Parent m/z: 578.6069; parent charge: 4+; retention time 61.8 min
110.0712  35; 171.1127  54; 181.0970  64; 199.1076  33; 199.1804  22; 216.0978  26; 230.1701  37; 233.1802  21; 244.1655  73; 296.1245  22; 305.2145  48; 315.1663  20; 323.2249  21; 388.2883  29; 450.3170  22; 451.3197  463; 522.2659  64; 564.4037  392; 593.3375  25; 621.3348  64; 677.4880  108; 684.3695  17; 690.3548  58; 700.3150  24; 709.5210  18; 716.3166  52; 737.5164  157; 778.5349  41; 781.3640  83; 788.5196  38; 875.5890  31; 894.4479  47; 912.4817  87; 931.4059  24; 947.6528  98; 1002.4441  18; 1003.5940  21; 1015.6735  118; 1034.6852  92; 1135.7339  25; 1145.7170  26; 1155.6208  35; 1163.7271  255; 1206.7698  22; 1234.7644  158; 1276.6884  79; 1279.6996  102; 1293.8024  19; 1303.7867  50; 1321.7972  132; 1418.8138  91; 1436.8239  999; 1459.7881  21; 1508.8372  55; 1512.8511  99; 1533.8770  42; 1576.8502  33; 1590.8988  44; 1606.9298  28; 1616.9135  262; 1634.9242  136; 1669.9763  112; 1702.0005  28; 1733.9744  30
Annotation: 451.3197 y1; 564.4037 y2; 677.4880 y3; 778.5349 y4; 875.5890 y5; 737.5164 b1; 947.6528 b3; 1034.6852 b4; 1163.7271 b5; 1234.7644 b6; 1321.7972 b7; 1436.8239 b8; 1533.8770 b9; 1634.9242 b10; 1145.7170 b5-H2O; 1303.7867 b7-H2O; 1418.8138 b8-H2O; 1616.9135 b10-H2O; 709.5210 a1; 1135.7339 a5; 1206.7698 a6; 1293.8024 a7; 1606.9298 a10; 171.1127 internal PT-CO; 181.0970 internal PT-H2O; 199.1076 internal PT; 305.2145 tag ion
Possible peptides:
1. (+304.21)-K(+304.21)PLSEASDPTLLK(+304.21): confident, 99%
PTMs: a TMTpro tag on the N-terminus, a TMTpro tag on K1 and a TMTpro tag on K13
Formula: C86[13C]21H182N18[15N]6O30
Error: +0.2 ppm
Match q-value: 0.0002
Organism: Rattus norvegicus
Observed mass: 2310.398 Da
Residues the ladder does not order: P2-L3

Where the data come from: The biological material was derived from Rattus norvegicus. The sample: material: hippocampus; time: aged (70 weeks old at start); tmt mix: ethanol gavage and water gavage rats; fraction: 10. Enzyme used for proteolysis: trypsin. Which instrument? Q Exactive HF.